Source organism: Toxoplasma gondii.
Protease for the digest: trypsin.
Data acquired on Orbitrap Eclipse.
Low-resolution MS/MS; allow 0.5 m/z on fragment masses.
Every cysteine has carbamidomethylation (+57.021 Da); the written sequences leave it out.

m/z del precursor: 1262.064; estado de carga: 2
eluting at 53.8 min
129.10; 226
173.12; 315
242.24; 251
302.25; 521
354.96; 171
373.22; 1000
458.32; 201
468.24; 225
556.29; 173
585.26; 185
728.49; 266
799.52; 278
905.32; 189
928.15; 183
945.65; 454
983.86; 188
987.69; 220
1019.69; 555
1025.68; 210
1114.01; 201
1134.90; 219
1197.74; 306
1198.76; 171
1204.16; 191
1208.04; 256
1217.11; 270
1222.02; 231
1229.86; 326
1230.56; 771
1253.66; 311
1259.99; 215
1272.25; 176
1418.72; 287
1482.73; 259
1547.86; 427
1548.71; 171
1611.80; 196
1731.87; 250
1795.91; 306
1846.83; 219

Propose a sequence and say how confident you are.
TAEAIKNALETSM[Oxidation]SDCTVCYSR [99%]

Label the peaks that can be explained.
173.12 (b2); 302.25 (b3); 373.22 (b4); 458.32 (a5); 468.24 (b5-H2O); 585.26 (y4); 728.49 (b7); 799.52 (b8); 945.65 (y7); 1019.69 (y17^2); 1229.86 (b12); 1482.73 (y12); 1611.80 (y13); 1795.91 (y15)

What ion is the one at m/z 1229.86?
m/z 1229.86 is due to b12, that is, the first 12 residues (TAEAIKNALETS), charge 1+.